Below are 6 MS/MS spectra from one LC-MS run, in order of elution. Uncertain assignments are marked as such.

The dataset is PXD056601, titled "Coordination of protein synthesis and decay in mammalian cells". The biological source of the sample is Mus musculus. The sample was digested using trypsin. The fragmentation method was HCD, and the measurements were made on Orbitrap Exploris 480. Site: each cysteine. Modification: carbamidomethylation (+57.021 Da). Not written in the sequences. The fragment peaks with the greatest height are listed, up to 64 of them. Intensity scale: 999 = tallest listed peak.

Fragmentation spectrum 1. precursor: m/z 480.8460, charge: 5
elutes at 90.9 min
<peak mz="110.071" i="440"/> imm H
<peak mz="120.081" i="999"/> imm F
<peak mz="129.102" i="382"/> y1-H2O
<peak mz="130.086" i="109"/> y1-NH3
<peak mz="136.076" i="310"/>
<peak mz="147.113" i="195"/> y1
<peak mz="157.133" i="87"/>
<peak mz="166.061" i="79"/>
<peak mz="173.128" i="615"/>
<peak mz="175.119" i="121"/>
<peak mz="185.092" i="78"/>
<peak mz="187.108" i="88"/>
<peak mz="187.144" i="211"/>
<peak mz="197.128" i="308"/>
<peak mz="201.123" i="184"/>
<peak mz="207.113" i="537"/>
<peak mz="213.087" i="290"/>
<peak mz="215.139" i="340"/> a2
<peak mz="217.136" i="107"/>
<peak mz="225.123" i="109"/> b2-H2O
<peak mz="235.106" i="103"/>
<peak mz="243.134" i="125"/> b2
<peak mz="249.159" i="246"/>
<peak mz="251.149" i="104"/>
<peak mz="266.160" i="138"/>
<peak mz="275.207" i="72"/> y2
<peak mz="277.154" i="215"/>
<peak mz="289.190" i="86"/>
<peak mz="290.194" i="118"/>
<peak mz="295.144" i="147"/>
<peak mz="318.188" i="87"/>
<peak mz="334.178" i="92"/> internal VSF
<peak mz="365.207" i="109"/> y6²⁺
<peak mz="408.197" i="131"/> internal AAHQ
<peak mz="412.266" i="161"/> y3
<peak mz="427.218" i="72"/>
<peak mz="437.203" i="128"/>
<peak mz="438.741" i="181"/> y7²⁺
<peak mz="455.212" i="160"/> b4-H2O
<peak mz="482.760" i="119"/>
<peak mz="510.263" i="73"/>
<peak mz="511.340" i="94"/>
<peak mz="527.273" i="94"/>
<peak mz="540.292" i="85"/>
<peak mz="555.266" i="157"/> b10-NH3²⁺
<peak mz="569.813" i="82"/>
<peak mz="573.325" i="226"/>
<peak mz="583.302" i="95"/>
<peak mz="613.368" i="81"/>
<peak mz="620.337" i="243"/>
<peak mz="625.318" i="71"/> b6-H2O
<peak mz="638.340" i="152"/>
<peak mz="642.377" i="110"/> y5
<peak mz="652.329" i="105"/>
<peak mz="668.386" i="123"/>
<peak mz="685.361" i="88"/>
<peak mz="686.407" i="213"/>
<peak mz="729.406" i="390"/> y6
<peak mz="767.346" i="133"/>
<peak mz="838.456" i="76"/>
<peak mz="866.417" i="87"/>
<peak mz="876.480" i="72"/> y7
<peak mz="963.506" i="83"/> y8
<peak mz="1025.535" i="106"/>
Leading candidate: ELETVAAHQFPDVSFSMVHKK, probable
Modifications: none
Calculated mass: 2399.1944 Da
Precursor mass error: -0.3 ppm
Stretches of unproven order: E1-L2, E3-V13, M17-V18

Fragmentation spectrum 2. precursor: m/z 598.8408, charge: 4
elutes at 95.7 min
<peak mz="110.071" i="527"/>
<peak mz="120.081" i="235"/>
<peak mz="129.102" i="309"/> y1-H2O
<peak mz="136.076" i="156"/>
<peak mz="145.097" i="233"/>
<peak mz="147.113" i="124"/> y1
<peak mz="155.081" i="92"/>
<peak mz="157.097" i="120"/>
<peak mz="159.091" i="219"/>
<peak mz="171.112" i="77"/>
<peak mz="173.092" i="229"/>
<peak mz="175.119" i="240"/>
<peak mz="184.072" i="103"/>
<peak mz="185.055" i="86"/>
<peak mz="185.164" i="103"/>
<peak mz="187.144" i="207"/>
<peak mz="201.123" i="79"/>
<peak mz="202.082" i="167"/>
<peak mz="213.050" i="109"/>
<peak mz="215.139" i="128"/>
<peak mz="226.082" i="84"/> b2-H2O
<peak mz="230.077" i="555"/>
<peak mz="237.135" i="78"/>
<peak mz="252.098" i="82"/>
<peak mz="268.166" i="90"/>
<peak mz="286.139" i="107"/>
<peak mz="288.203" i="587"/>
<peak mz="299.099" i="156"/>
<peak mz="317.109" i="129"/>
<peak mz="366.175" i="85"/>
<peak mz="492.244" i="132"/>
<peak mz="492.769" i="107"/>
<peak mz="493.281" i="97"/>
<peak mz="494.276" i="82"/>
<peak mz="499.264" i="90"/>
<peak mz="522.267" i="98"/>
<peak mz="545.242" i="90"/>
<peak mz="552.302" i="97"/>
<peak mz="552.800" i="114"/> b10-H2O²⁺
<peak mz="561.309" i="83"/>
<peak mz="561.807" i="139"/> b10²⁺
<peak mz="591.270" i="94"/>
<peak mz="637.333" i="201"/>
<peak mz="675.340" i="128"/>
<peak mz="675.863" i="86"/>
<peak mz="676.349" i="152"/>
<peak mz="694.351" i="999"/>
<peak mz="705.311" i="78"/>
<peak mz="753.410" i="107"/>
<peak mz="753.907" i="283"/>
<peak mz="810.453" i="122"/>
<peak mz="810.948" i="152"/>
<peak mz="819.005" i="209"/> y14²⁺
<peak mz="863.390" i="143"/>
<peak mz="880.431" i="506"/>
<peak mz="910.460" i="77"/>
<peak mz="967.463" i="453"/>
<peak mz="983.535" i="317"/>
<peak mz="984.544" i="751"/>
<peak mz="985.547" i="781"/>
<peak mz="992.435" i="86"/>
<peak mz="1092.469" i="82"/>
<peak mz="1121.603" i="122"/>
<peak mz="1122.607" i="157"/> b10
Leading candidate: ENAELAQPLRKEPEIITVTLK, uncertain

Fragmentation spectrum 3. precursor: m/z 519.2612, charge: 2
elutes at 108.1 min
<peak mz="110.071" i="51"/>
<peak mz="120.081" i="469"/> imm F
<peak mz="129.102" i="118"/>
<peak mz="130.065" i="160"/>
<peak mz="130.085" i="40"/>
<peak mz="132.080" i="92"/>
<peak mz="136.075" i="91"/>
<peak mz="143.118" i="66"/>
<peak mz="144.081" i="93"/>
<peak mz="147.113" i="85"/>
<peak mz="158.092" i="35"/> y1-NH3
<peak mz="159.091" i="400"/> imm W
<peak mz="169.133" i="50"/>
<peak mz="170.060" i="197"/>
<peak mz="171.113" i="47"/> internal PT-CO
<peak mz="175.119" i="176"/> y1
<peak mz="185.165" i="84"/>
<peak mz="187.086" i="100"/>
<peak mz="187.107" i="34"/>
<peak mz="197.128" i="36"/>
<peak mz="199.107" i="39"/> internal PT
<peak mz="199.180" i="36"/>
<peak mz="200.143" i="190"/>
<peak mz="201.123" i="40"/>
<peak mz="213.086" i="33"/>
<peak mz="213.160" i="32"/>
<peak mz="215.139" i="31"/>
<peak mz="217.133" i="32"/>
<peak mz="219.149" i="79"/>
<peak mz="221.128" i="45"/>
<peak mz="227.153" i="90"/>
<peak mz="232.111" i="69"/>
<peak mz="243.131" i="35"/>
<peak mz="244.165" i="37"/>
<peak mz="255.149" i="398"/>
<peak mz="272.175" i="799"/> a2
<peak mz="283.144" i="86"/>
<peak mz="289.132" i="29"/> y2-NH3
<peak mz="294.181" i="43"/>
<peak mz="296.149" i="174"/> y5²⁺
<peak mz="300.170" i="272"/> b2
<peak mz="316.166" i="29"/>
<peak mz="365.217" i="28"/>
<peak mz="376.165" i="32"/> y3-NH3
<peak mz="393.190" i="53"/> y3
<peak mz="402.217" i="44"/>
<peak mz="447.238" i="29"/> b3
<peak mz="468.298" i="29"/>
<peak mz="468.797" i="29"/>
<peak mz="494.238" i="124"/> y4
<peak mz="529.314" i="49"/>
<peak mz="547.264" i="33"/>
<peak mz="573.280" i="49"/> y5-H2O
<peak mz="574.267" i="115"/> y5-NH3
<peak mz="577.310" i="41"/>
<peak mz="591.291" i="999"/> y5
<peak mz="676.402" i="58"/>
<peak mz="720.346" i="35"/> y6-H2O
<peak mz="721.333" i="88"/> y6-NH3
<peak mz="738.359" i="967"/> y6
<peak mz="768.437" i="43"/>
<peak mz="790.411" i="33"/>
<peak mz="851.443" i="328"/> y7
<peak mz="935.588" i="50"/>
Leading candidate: WLFPTSMR, probable
Modifications: none
Calculated mass: 1036.5164 Da
Precursor mass error: -8.3 ppm
Stretches of unproven order: S6-M7

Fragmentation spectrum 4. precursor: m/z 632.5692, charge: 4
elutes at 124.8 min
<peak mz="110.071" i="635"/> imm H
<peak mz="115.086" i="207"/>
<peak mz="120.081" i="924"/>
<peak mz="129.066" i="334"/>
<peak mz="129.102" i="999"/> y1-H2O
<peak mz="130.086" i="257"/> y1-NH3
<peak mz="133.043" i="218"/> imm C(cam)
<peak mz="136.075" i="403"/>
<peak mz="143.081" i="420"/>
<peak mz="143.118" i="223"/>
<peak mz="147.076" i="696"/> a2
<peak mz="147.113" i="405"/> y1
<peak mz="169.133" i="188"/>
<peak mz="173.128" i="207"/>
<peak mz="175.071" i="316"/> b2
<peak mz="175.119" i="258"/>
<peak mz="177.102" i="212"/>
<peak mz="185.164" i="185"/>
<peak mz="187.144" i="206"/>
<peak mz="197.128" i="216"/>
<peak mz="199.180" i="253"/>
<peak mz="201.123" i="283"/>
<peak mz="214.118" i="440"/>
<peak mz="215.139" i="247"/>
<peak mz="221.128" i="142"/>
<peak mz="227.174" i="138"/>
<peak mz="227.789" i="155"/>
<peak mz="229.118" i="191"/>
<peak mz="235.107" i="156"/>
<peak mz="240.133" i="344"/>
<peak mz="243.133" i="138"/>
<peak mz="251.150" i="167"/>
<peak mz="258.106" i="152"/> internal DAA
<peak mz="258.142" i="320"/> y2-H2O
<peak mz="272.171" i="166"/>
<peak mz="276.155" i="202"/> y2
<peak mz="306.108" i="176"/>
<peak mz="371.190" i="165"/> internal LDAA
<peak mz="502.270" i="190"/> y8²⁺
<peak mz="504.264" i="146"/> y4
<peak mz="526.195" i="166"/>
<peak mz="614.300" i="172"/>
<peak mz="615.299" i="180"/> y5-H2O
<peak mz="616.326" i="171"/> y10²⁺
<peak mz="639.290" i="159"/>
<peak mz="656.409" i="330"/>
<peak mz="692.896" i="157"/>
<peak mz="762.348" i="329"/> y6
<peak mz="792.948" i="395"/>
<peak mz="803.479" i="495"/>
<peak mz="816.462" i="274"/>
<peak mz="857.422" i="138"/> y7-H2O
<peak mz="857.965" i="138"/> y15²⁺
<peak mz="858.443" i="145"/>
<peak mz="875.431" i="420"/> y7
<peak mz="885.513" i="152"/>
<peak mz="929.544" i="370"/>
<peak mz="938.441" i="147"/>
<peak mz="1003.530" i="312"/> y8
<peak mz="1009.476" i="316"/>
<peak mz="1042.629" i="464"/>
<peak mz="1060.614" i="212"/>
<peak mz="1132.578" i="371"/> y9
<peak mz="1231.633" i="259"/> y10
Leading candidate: SSCDLHILDAAIVEKIEEEVEK, probable
Modifications: only the fixed ones
Calculated mass: 2526.2523 Da
Precursor mass error: -1.8 ppm
Stretches of unproven order: C3-I7, L8-I12, E19-V20

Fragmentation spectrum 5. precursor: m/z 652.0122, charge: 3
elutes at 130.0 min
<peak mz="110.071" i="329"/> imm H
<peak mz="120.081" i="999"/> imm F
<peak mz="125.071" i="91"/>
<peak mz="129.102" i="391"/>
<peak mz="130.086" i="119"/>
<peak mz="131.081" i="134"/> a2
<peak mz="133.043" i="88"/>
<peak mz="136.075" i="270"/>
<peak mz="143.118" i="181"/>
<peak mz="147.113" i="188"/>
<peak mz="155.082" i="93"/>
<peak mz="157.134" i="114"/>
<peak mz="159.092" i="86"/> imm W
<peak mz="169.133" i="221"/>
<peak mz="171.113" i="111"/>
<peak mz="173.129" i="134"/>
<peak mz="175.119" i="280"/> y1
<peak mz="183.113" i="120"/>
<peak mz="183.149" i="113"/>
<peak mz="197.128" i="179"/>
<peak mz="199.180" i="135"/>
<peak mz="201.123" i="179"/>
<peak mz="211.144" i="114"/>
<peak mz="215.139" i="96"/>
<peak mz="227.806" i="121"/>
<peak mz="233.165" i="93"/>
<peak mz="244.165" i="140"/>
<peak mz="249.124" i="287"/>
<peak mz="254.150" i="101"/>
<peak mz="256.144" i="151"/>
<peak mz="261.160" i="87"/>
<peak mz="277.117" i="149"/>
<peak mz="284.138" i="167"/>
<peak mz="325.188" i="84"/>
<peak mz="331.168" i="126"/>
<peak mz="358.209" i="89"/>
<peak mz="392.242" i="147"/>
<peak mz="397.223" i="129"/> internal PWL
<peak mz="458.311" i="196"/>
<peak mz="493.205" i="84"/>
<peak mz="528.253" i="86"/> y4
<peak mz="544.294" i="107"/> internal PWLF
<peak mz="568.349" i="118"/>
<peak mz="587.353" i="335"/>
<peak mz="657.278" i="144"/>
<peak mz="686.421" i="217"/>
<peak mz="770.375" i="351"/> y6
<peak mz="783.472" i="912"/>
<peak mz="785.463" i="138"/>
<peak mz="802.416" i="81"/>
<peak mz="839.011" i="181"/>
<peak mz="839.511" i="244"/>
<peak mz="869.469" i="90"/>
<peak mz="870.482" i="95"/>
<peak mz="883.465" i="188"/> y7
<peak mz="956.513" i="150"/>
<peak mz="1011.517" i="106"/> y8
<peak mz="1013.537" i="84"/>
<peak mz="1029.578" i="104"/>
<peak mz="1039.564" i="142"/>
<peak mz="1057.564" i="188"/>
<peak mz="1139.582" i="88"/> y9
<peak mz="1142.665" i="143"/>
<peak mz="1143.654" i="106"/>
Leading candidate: SAPWLFLQQILEEHSR, probable
Modifications: none
Calculated mass: 1953.0108 Da
Precursor mass error: +2.0 ppm
Stretches of unproven order: S1-L7, L11-E12, E13-S15

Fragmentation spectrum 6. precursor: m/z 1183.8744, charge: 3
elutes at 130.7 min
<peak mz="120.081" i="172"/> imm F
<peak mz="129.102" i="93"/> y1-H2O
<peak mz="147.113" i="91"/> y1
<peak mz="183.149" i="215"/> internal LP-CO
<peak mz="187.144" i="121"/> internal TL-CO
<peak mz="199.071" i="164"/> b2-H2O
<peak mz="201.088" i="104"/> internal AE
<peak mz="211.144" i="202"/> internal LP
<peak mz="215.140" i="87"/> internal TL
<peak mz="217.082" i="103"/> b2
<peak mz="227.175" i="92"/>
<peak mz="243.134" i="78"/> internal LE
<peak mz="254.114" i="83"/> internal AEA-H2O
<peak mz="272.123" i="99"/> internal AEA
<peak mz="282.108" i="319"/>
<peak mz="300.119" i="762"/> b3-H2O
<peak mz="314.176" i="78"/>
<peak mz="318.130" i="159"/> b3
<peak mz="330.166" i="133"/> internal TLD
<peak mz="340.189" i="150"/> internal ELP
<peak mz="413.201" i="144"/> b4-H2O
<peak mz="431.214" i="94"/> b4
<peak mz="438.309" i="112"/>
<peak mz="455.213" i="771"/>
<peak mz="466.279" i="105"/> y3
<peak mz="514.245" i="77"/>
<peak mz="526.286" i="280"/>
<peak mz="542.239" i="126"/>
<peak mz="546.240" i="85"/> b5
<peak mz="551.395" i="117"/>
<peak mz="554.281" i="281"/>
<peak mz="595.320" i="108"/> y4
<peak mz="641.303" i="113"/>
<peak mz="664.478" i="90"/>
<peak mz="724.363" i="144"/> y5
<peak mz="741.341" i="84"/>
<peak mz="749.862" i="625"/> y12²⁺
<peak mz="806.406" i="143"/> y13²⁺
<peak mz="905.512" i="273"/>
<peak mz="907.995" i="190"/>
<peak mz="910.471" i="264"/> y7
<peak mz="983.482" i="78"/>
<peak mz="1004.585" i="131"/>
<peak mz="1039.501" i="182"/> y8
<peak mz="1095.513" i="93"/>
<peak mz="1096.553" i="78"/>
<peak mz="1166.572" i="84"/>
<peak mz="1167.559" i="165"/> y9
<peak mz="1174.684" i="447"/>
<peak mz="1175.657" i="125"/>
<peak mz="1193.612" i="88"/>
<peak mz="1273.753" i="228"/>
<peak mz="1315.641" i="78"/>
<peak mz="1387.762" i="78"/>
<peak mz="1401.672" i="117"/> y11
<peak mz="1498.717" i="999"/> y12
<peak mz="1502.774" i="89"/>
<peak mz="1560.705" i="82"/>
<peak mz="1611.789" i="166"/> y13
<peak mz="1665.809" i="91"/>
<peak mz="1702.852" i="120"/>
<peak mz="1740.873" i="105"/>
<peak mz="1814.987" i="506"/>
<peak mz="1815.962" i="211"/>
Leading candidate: DTTLDCNTDEFIAEALELPSFQESVEEYRK, secure
Modifications: only the fixed ones
Calculated mass: 3548.6141 Da
Precursor mass error: -3.6 ppm
Stretches of unproven order: D1-T2, C6-E17, S20-F21, S24-V25, Y28-R29